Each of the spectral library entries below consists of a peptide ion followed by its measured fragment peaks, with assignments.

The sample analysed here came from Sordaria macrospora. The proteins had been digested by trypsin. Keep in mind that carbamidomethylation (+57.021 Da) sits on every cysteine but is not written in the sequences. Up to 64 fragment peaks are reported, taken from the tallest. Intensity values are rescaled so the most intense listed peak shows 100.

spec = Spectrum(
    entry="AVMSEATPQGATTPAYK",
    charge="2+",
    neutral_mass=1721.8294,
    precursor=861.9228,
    mz=np.array([1033.53, 478.27, 1134.58, 1205.62, 808.42, 171.11, 1421.69, 143.12, 680.36, 288.12, 579.32, 517.27, 1334.66, 672.30, 310.18, 541.26, 538.26, 1015.52, 330.11, 419.16, 371.16, 219.08, 556.27, 500.22, 257.13, 302.15, 389.18, 589.27, 442.19, 1187.61, 502.20, 226.12, 690.31, 936.48, 348.12, 573.23, 369.18, 559.27, 751.40, 217.08, 518.23, 997.50, 919.46, 1552.72, 440.21, 1090.55, 767.86, 354.18, 887.43, 147.11, 401.15, 424.18, 270.11, 1403.68, 437.22, 458.22, 1316.64, 332.16, 520.24, 571.26, 594.31, 591.24, 1116.57, 169.10]),
    intensity=np.array([100, 34, 25, 23, 13, 11, 8, 8, 7, 6, 6, 6, 6, 5, 5, 5, 5, 5, 5, 4, 4, 4, 4, 4, 4, 4, 4, 4, 4, 3, 3, 3, 3, 3, 3, 3, 3, 3, 3, 3, 3, 3, 3, 3, 3, 2, 2, 2, 2, 2, 2, 2, 2, 2, 2, 2, 2, 2, 2, 2, 2, 2, 2, 2]),
    ion=["y10", "y4", "y11", "y12", "y8", "b2", "y14", "a2", "y6", "int SEA", "y5", "y10++", "y13", "b7-H2O", "y2", "", "", "y10-H2O", "int MSE-H2O", "int MSEA", "", "int MS", "int PQGATT", "b5-H2O", "", "b3", "b4", "b6", "", "y12-H2O", "", "int PQ", "b7", "y9", "int MSE", "", "", "y11-NH3++", "y7", "int SE", "b5", "", "y9-NH3", "y15", "", "", "y15-H2O++", "int PQGA", "", "y1", "", "", "int SEA-H2O", "y14-H2O", "", "", "y13-H2O", "int PAY", "", "b6-H2O", "y12-H2O++", "", "y11-H2O", "int PA"]
)
Conf.: 99%

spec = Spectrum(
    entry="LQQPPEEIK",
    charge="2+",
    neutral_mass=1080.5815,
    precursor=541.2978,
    mz=np.array([712.39, 86.10, 242.15, 823.42, 131.12, 615.33, 187.14, 225.12, 822.43, 101.07, 356.14, 129.10, 136.08, 370.21, 453.20, 147.11, 84.04, 260.20, 411.72, 571.20, 566.28, 84.08, 584.29, 840.45, 475.75, 415.18, 694.37, 130.09, 257.12, 240.10, 564.23, 209.09, 204.13, 385.14, 951.47, 636.30, 88.04, 353.18, 214.15, 356.70, 301.82, 227.10, 259.18, 538.28, 239.11, 371.23, 110.07, 102.06, 469.23, 187.11, 193.10, 215.14, 563.24, 181.10, 129.07, 275.17, 389.24, 324.16, 146.09, 507.26, 435.18, 467.24, 283.24, 231.11]),
    intensity=np.array([100, 61, 53, 40, 31, 21, 19, 18, 17, 14, 11, 10, 10, 10, 9, 9, 8, 8, 7, 7, 7, 7, 7, 6, 5, 5, 5, 5, 5, 4, 4, 4, 4, 4, 4, 4, 4, 4, 4, 4, 4, 4, 3, 3, 3, 3, 3, 3, 3, 3, 3, 3, 2, 2, 2, 2, 2, 2, 2, 2, 1, 1, 1, 1]),
    ion=["y6", "Imm-L/I", "b2", "y7-NH3", "", "y5", "", "b2-NH3", "y7-H2O", "Imm-Q", "int PEE", "y1-H2O", "", "b3", "int PPEE", "y1", "Imm-E-H2O", "y2", "y7-H2O++", "", "int PPEEI", "Imm-K-NH3", "", "y7", "y8-H2O++", "", "y6-H2O", "y1-NH3", "int QQ", "", "", "int PE-H2O", "", "", "y8-NH3", "", "", "b3-NH3", "a2", "y6++", "", "int PE", "", "", "", "y3-H2O", "", "Imm-E", "int PEEI", "", "", "", "", "", "", "", "y3", "int PPE", "", "", "", "", "", ""]
)
Conf.: 99%

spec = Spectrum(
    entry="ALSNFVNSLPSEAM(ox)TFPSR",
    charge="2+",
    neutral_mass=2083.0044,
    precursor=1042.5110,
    mz=np.array([1138.51, 1074.52, 1452.67, 1388.67, 359.20, 1551.75, 1338.64, 1274.63, 1487.75, 1251.60, 533.27, 1187.60, 349.15, 506.27, 825.39, 607.32, 488.25, 1120.49, 1435.63, 202.08, 587.32, 911.45, 798.37, 185.13, 615.30, 505.28, 361.19, 833.41, 516.25, 368.19, 632.34, 761.39, 502.23, 157.13, 715.38, 816.39, 815.40, 420.19, 386.20, 1371.65, 448.22, 754.36, 1698.81, 1552.73, 175.12, 315.17, 519.25, 1654.82, 729.36, 946.49, 515.26, 262.12, 597.30, 1056.50, 341.22, 369.17, 196.89, 929.47, 430.21, 1488.73, 1339.62, 1634.78, 1534.68, 287.17]),
    intensity=np.array([100, 67, 37, 20, 17, 15, 14, 12, 11, 11, 10, 8, 8, 5, 5, 4, 4, 4, 4, 4, 4, 4, 4, 3, 3, 3, 3, 3, 3, 3, 3, 3, 3, 3, 3, 3, 3, 3, 3, 3, 3, 3, 2, 2, 2, 2, 2, 2, 2, 2, 2, 2, 2, 2, 2, 2, 2, 2, 2, 1, 1, 1, 1, 1]),
    ion=["y10", "y10-CH4SO", "y13", "y13-CH4SO", "y3", "y14", "y12", "y12-CH4SO", "y14-CH4SO", "y11", "b5", "y11-CH4SO", "int SNF", "y4", "y7", "y5", "", "y10-H2O", "y13-NH3", "int SN", "", "", "", "b2", "b6-NH3", "a5", "int NFV", "b8", "b5-NH3", "b4-H2O", "b6", "y7-CH4SO", "", "a2", "", "b8-NH3", "b8-H2O", "", "b4", "", "int SNFV", "y6", "y15", "", "y1", "int LSN", "", "", "b7-NH3", "b9", "b5-H2O", "int NF", "", "", "", "b4-NH3", "", "b9-NH3", "", "", "", "", "", ""]
)
Conf.: 99%

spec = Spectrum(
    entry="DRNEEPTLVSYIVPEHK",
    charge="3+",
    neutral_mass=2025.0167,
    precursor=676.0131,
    mz=np.array([510.27, 955.45, 842.36, 824.35, 972.51, 609.33, 644.26, 1123.54, 722.42, 284.17, 937.44, 885.49, 962.43, 886.48, 927.45, 277.12, 1054.52, 1072.56, 364.16, 266.16, 705.32, 928.44, 223.11, 1142.53, 947.45, 1304.60, 492.26, 1075.50, 1071.57, 776.35, 251.10, 469.72, 181.10, 382.17, 1026.50, 1141.54, 249.16, 911.41, 818.41, 515.22, 528.26, 249.12, 814.36, 262.15, 156.08, 661.32, 277.15, 282.18, 1288.94, 1448.26, 798.34, 147.11, 813.92, 519.25, 395.21, 199.11, 463.24, 423.20, 844.39, 185.16, 456.22, 267.11, 277.09, 577.05]),
    intensity=np.array([100, 82, 58, 51, 50, 37, 35, 33, 27, 24, 17, 15, 14, 13, 12, 11, 11, 11, 10, 10, 9, 9, 8, 8, 7, 7, 7, 7, 6, 6, 6, 5, 5, 5, 5, 4, 4, 4, 4, 4, 4, 3, 3, 3, 3, 2, 2, 2, 2, 2, 2, 2, 2, 2, 2, 2, 2, 2, 2, 2, 2, 2, 2, 2]),
    ion=["y4", "b8", "b7", "b7-H2O", "y8", "y5", "b5", "b10-H2O", "y6", "y2", "b8-H2O", "y7", "", "", "a8", "", "b9", "", "int PEH", "y2-H2O", "", "", "int SY-CO", "", "", "b11", "y4-H2O", "", "y9", "", "int SY", "", "int PT-H2O", "", "", "b10", "int YI-CO", "", "", "b4", "", "", "a7", "", "", "", "int YI", "", "", "", "", "y1", "", "b9-NH3++", "y3-H2O", "int PT", "", "", "", "", "", "int EH", "", ""]
)
Conf.: 99%